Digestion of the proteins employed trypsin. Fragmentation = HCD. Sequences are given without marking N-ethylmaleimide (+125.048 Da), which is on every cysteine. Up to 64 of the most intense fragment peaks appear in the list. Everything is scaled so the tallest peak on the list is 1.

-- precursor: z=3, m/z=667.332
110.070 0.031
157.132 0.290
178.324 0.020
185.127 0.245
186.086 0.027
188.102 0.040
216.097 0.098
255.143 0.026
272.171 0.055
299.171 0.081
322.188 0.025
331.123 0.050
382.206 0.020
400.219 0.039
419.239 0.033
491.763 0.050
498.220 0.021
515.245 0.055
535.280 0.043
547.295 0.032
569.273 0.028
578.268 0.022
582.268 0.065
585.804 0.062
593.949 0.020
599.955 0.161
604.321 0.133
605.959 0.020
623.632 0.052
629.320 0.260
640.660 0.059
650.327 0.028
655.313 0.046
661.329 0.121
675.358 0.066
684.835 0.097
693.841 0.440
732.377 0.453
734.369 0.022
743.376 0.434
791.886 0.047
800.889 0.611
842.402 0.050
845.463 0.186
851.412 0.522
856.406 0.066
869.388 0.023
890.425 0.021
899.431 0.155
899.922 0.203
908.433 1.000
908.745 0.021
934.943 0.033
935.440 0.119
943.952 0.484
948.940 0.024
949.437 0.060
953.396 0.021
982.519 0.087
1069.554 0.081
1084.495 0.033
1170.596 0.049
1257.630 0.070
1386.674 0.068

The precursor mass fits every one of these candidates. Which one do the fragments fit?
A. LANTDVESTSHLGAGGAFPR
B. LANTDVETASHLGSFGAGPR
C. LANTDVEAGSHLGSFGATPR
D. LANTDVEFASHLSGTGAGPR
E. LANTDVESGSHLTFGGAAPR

A, namely LANTDVESTSHLGAGGAFPR.

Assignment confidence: very high
Explained peaks: imm H = 110.070; a_2 = 157.132; b_2 = 185.127; internal AN = 186.086; internal NT-CO = 188.102; internal NT = 216.097; y_2-NH3 = 255.143; y_2 = 272.171; b_3 = 299.171; internal NTD = 331.123; b_4-H2O = 382.206; b_4 = 400.219; y_3 = 419.239; y_10++ = 491.763; b_5-NH3 = 498.220; b_5 = 515.245; y_11++ = 535.280; y_5 = 547.295; b_11++ = 578.268; y_12++ = 585.804; y_6 = 604.321; y_18+++ = 605.959; y_13++ = 629.320; precursor-H2O+++ = 661.329; y_7 = 675.358; y_14-H2O++ = 684.835; y_14++ = 693.841; y_8 = 732.377; y_15-H2O++ = 734.369; y_15++ = 743.376; y_16-H2O++ = 791.886; y_16++ = 800.889; y_17-H2O++ = 842.402; y_9 = 845.463; y_17++ = 851.412; b_18-NH3++ = 856.406; y_18-H2O++ = 899.431; y_18-NH3++ = 899.922; y_18++ = 908.433; y_19-H2O++ = 934.943; y_19-NH3++ = 935.440; y_19++ = 943.952; y_10 = 982.519; y_11 = 1069.554; y_12 = 1170.596; y_13 = 1257.630; y_14 = 1386.674